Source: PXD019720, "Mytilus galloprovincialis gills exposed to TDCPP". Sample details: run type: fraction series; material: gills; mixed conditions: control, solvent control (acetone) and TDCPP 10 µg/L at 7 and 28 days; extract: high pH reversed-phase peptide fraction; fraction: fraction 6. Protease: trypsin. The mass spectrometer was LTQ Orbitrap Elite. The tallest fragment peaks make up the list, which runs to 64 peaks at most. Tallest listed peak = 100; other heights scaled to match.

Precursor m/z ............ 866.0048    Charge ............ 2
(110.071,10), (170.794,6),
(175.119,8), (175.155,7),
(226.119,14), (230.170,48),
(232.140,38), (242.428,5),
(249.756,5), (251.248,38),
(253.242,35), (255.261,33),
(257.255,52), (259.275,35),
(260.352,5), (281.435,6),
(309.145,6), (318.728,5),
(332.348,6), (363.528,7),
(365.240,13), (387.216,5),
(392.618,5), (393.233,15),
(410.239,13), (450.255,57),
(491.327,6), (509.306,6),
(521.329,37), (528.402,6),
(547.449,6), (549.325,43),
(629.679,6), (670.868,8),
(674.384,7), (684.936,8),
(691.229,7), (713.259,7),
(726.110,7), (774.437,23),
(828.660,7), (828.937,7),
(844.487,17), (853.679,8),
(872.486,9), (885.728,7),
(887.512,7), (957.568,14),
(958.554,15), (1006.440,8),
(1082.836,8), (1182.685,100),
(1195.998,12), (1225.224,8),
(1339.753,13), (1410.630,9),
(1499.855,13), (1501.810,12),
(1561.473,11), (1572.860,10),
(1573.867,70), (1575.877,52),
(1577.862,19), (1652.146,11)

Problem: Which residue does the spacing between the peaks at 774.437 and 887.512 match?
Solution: Difference 113.075, in line with leucine or isoleucine (L/I) (residue mass 113.084).

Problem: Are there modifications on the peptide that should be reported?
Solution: Yes. Reportable: a TMT 6/10/11-plex tag on the N-terminus.

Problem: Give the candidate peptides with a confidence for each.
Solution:
* [TMT6plex]-YGVPQIAVIITDGR [99%]

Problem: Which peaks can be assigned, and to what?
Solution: 175.119 -> y1; 230.170 -> cleaved tag; 232.140 -> y2; 365.240 -> a1; 393.233 -> b1; 410.239 -> internal-PQIA; 450.255 -> b2; 509.306 -> internal-PQIAV; 521.329 -> a3; 549.325 -> b3; 674.384 -> y6; 774.437 -> b5; 844.487 -> y8; 887.512 -> b6; 957.568 -> y9; 958.554 -> b7; 1182.685 -> y11; 1499.855 -> b12

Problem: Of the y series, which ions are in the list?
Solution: y1, y2, y6, y8, y9 and y11.